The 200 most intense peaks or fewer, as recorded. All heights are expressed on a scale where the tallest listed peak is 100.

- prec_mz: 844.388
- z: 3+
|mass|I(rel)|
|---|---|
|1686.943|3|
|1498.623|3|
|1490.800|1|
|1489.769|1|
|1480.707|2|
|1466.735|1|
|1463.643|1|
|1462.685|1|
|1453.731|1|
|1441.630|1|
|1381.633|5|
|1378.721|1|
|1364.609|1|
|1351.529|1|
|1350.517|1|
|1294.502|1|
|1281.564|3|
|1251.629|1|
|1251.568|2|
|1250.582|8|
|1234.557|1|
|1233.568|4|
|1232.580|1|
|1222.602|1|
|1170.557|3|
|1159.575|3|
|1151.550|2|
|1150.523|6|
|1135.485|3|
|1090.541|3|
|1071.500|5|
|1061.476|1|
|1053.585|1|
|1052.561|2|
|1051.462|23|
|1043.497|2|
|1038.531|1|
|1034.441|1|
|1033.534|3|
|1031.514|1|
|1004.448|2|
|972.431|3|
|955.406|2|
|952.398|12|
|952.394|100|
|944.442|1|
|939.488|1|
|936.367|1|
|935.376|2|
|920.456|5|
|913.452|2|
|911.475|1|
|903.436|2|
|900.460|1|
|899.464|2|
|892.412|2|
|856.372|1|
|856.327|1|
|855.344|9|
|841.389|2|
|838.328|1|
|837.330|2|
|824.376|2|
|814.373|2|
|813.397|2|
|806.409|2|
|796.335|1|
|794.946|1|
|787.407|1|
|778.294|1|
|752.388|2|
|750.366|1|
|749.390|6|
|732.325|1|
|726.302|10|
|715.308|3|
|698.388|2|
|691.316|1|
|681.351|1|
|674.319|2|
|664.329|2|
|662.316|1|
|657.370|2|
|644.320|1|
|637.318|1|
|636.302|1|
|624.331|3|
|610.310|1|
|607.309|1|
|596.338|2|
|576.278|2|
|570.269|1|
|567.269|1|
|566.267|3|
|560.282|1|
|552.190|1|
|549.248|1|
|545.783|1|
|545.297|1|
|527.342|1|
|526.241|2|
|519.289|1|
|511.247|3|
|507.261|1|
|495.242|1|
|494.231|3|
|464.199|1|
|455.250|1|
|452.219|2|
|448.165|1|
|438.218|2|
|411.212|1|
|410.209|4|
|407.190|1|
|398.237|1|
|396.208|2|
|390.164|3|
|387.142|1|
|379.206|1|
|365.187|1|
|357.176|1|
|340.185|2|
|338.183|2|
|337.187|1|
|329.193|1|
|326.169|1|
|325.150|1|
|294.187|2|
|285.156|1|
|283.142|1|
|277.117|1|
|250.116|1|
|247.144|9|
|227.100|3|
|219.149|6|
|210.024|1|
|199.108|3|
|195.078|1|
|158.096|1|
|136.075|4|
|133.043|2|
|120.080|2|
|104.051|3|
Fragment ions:
* 104.051 = imm(M)
* 120.080 = imm(F)
* 133.043 = imm(C(cam))
* 136.075 = imm(Y)
* 199.108 = int(PE-CO)
* 219.149 = a2
* 227.100 = int(PE)
* 247.144 = b2
* 285.156 = int(LGN)
* 326.169 = int(VPE)
* 338.183 = y2
* 340.185 = int(PEL)
* 390.164 = int(YPE)
* 398.237 = int(LGNL)
* 410.209 = b3
* 411.212 = b3 iso1
* 448.165 = int(GC(cam)MV)
* 452.219 = y3
* 507.261 = b4
* 526.241 = y8++
* 549.248 = y4-NH3
* 552.190 = int(C(cam)NNY)
* 566.267 = y4
* 567.269 = y4 iso1
* 624.331 = int(PELGNL)
* 636.302 = b5
* 726.302 = y5
* 749.390 = b6
* 806.409 = b7
* 837.330 = y6-H2O
* 838.328 = y6-H2O iso1
* 855.344 = y6
* 903.436 = b8-NH3
* 920.456 = b8
* 935.376 = y7-NH3
* 952.394 = y7
* 1004.448 = y17-NH3++
* 1033.534 = b9
* 1034.441 = y8-NH3
* 1051.462 = y8
* 1061.476 = y18++
* 1090.541 = b10
* 1150.523 = y9
* 1232.580 = b11-H2O
* 1233.568 = b11-NH3
* 1250.582 = b11
* 1281.564 = y10
* 1364.609 = b12-NH3
* 1381.633 = b12
* 1441.630 = y11
* 1462.685 = b13-H2O
* 1463.643 = b13-NH3
* 1480.707 = b13
* 1498.623 = y12
Hits: {"VFYPELGNLGC(cam)MVVPEC(cam)NNYR": "99%"}
Modified residues: carbamidomethylation on C11 and carbamidomethylation on C17
Theoretical neutral mass: 2530.1443 Da
Neutral mass: 2530.142 Da
Stretches of unproven order: V1-F2, Y20-R21

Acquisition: Origin (species): Sus scrofa domesticus. The peptides result from digestion with trypsin. Spectra from TripleTOF 5600.